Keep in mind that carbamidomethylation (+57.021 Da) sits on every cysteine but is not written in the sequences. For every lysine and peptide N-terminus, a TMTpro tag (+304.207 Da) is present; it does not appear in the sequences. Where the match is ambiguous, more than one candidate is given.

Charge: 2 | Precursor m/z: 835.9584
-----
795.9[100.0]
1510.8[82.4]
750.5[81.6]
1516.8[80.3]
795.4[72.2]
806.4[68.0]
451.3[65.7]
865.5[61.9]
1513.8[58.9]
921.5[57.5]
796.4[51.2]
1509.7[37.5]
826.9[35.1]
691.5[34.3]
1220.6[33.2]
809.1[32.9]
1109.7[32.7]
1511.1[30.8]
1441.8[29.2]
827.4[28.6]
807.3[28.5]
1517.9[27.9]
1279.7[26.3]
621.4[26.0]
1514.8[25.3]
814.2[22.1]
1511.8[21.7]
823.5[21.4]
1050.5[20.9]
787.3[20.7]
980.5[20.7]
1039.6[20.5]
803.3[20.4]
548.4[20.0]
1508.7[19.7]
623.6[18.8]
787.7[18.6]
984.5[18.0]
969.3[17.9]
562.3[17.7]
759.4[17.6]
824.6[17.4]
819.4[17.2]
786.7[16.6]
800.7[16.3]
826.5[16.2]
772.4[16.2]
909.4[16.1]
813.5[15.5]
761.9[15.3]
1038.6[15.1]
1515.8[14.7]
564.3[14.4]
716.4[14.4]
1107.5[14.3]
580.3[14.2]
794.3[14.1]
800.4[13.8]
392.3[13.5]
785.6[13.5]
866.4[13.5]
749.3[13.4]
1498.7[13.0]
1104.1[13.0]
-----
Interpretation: SAVEDDEGLK (prob. 0.99)
Modifications: only the fixed ones
Theoretical neutral mass: 1669.9020 Da
Share of listed intensity explained: 36%
Species: Macaca mulatta
Measured neutral mass: 1669.902 Da
Order not fixed by the main ion series: A2-V3
Explained peaks:
b1	392.3
y1	451.3
b3	562.3
y2	564.3
y3	621.4
b4	691.5
y4	750.5
b5	806.4
b5 iso1	807.3
precursor-H2O(2+)	826.9
y5	865.5
y5 iso1	866.4
b6	921.5
y6	980.5
b7	1050.5
b8	1107.5
y7	1109.7
b9	1220.6
y9	1279.7

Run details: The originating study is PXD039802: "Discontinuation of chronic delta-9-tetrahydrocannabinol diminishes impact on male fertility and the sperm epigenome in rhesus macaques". Species of origin: Macaca mulatta. Recorded for this sample: run type: fraction series; material: seminal fluid; mixed conditions: pre-THC, moderate THC, heavy THC and post-discontinuation samples plus pooled reference. Digestion enzyme: trypsin. Acquisition instrument: Orbitrap Fusion. MS2 resolution: low (0.5 m/z tolerance).